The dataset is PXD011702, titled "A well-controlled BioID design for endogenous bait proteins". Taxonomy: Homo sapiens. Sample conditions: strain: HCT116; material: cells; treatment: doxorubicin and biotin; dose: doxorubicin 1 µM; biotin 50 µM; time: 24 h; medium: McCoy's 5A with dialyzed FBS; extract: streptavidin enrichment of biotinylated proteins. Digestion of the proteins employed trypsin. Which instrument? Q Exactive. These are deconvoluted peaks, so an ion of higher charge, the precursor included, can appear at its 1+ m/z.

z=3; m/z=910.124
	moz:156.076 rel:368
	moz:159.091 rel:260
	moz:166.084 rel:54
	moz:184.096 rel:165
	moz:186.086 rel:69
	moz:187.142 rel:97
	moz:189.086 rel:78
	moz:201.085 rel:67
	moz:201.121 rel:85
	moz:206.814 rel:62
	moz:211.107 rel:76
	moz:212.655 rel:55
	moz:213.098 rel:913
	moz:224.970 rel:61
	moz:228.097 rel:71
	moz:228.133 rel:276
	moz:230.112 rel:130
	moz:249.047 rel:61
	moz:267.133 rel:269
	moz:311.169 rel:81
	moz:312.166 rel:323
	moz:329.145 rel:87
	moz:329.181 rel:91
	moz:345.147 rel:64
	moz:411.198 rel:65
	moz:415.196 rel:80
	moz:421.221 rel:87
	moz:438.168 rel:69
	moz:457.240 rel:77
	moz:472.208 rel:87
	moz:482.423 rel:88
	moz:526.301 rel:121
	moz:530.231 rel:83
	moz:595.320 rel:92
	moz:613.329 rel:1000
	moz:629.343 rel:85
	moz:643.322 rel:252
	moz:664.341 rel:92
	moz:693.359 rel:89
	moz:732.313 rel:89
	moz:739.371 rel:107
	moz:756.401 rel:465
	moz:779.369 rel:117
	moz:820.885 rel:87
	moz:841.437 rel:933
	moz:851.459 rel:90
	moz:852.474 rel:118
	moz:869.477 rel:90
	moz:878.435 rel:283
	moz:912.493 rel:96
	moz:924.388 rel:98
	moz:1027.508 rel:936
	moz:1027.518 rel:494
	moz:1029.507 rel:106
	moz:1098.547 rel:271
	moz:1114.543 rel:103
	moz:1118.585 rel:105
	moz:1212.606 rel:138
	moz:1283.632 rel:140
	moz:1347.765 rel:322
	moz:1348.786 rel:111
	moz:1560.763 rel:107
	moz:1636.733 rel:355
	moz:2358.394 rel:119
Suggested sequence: INTQWLLTSGTTEANAWK[+100.0160]STLVGH
ID confidence: 90%
Modifications: succinylation on K18
Share of listed intensity explained: 59%
Cleavages seen: 16 of 23
Protein: Streptavidin (P22629)
Neutral mass: 2727.350 Da
Termini: one end was not made by the enzyme
Order not shown by the fragments: I1-N2, T8-E13, T20-L21
Peak identities: 156.076 [y1 +H], 213.098 [y2 +G], 312.166 [y3 +V], 526.301 [y5 +TL], 613.329 [y6 +S], 841.437 [y7 +K[+100.0160]], 421.221 [y7 2+], 1027.518 [y8 +W], 1098.547 [y9 +A], 1212.606 [y10 +N], 1283.632 [y11 +A], 228.133 [b2 +IN], 329.181 [b3 +T], 457.240 [b4 +Q], 643.322 [b5 +W], 756.401 [b6 +L], 869.477 [b7 +L], 595.320 [y6-H2O], 211.107 [b2-NH3], 311.169 [b3-H2O], 739.371 [b6-NH3], 186.086 [internal-AN], 189.086 [internal-TS], 201.085 [internal-EA], 230.112 [internal-TQ], 415.196 [internal-WK[+100.0160]], 530.231 [internal-NTQW], 159.091 [imm. W]